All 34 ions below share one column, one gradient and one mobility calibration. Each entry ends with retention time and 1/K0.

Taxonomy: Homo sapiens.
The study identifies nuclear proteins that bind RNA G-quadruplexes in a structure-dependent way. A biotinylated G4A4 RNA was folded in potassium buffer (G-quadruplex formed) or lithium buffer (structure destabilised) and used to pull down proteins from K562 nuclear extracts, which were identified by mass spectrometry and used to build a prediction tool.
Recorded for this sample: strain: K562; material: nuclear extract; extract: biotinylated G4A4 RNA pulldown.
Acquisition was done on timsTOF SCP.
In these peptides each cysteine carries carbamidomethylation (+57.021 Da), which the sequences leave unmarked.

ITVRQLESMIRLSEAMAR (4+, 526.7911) RT 39.8 min; 1/K0 = 0.797
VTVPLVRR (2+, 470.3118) RT 16.2 min; 1/K0 = 0.821
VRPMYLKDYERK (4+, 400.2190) RT 14.4 min; 1/K0 = 0.691
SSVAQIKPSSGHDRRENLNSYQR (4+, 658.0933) RT 11.8 min; 1/K0 = 0.895
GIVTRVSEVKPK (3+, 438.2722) RT 13.1 min; 1/K0 = 0.744
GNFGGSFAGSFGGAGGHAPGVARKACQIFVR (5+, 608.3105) RT 26.9 min; 1/K0 = 0.927
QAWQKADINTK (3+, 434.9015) RT 13.5 min; 1/K0 = 0.732
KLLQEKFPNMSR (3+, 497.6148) RT 18.2 min; 1/K0 = 0.804
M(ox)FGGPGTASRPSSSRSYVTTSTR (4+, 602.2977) RT 14.0 min; 1/K0 = 0.887
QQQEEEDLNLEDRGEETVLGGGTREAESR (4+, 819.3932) RT 23.7 min; 1/K0 = 1.036
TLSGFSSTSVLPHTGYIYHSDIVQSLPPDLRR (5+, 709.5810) RT 31.9 min; 1/K0 = 0.984
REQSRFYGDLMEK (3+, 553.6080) RT 18.6 min; 1/K0 = 0.818
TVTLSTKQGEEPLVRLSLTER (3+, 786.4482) RT 26.2 min; 1/K0 = 1.035
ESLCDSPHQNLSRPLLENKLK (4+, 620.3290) RT 18.8 min; 1/K0 = 0.869
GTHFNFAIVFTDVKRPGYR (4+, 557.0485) RT 29.9 min; 1/K0 = 0.806
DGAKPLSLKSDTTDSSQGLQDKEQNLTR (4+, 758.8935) RT 18.1 min; 1/K0 = 0.948
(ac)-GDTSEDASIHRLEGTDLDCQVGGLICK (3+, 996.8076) RT 31.4 min; 1/K0 = 1.023
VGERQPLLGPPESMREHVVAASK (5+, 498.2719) RT 20.3 min; 1/K0 = 0.842
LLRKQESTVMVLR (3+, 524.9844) RT 16.5 min; 1/K0 = 0.864
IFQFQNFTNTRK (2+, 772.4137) RT 26.1 min; 1/K0 = 1.028
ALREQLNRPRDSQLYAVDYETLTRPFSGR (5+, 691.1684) RT 28.4 min; 1/K0 = 0.966
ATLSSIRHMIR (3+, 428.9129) RT 19.1 min; 1/K0 = 0.737
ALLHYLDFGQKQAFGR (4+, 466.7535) RT 29.1 min; 1/K0 = 0.760
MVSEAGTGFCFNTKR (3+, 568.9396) RT 21.2 min; 1/K0 = 0.875
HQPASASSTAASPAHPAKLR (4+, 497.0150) RT 7.9 min; 1/K0 = 0.798
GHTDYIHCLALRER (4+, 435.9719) RT 18.8 min; 1/K0 = 0.756
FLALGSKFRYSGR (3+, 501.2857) RT 21.9 min; 1/K0 = 0.821
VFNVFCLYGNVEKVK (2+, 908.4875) RT 36.3 min; 1/K0 = 1.168
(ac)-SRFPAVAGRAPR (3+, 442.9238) RT 17.0 min; 1/K0 = 0.792
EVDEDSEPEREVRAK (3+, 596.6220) RT 10.8 min; 1/K0 = 0.841
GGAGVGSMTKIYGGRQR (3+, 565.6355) RT 15.3 min; 1/K0 = 0.843
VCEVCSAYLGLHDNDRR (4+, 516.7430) RT 19.4 min; 1/K0 = 0.787
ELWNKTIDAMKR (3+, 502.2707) RT 21.8 min; 1/K0 = 0.777
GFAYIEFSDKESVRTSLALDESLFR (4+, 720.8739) RT 38.9 min; 1/K0 = 0.957